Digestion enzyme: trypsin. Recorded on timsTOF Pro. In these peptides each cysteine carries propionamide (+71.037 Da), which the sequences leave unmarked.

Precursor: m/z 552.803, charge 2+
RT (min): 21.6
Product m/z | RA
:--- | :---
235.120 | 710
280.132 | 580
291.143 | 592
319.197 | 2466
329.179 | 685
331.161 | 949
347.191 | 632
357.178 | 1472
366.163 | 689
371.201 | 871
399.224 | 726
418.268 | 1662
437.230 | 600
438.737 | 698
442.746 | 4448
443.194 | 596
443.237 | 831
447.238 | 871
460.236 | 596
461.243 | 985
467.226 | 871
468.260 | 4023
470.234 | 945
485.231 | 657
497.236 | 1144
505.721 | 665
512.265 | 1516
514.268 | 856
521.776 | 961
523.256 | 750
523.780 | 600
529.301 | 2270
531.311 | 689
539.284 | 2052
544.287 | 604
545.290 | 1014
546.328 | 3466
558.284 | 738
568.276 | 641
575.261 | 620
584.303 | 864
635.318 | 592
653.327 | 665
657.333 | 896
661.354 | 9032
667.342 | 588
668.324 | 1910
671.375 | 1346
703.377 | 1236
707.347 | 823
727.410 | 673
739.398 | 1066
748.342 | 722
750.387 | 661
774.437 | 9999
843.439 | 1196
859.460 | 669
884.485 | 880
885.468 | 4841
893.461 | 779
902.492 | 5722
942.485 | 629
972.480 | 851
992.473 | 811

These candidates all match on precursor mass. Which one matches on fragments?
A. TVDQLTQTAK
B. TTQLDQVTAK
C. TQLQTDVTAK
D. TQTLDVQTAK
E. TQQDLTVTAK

B fits best. b and y ions matched: 1 for A, 7 for B, 2 for C, 5 for D and 2 for E.

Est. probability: 0.99
Interpreted peaks: y7 = 774.437, y6 = 661.354, y8 = 902.492, y8-NH3 = 885.468, y8-H2O 2+ = 442.746, y5 = 546.328, y3 = 319.197, y5-NH3 = 529.301, y4 = 418.268, internal QLD = 357.178, b3 = 331.161, y8-H2O = 884.485, y8-NH3 2+ = 443.237, parent-NH3 2+ = 544.287